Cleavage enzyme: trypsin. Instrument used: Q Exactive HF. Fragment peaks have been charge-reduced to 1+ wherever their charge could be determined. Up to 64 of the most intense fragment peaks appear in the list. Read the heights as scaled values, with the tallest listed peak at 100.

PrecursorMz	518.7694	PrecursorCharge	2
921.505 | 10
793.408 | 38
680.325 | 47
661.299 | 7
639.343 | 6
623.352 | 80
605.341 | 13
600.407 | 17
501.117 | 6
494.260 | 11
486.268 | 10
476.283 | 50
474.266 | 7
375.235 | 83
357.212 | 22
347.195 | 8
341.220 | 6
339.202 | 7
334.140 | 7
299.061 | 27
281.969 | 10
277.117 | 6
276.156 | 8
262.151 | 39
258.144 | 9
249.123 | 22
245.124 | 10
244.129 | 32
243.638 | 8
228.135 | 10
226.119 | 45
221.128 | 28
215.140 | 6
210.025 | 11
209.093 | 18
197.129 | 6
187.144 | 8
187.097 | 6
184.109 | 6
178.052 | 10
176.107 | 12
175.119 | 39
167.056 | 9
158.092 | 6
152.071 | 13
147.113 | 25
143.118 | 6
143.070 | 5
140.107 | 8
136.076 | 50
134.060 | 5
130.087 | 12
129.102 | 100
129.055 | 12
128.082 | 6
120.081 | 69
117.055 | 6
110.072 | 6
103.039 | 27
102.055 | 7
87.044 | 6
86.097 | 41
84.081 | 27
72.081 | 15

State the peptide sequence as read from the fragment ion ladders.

Precursor at m/z 518.7694 and 2+, hence neutral mass 1035.524 Da.

y-ion ladder, read starting at the C-terminus, from H2O plus a proton (19.018):
y1 147.113: +128.095 = K
y2 276.156: +129.043 = E
y3 347.195: +71.039 = A
y4 494.260: +147.065 = F
y ion 680.325: +186.065 = a gap that fits W, or A + D, or E + G (order open)
y ion 793.408: +113.083 = L/I
y ion 921.505: +128.097 = K
Gap from the last y ion to MH+: 115.03 = D

With a proton (1.007) as the starting point, the b ladder from the N-terminus reads:
b2 244.129: +243.122 = a gap that fits D + K, or R + S (order open)
b3 357.212: +113.083 = L/I

From these steps alone: DKL(186.065 Da)FAEK. Leu and Ile weigh the same, so both are written L.

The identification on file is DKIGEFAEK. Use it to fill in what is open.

186.065: GE, 186.064 by calculation
The whole peptide comes to 1035.524 Da, against 1035.524 measured.

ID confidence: 99%
Fragment matches:
- imm K-NH3, 84.081
- imm L/I, 86.097
- imm E, 102.055
- imm F, 120.081
- y1-H2O, 129.102
- y1-NH3, 130.087
- y1, 147.113
- b2-H2O, 226.119
- b2, 244.129
- y2-H2O, 258.144
- y2, 276.156
- internal-GEF, 334.140
- b3-H2O, 339.202
- y3, 347.195
- b3, 357.212
- y4, 494.260
- y6, 680.325
- y7, 793.408
- y8, 921.505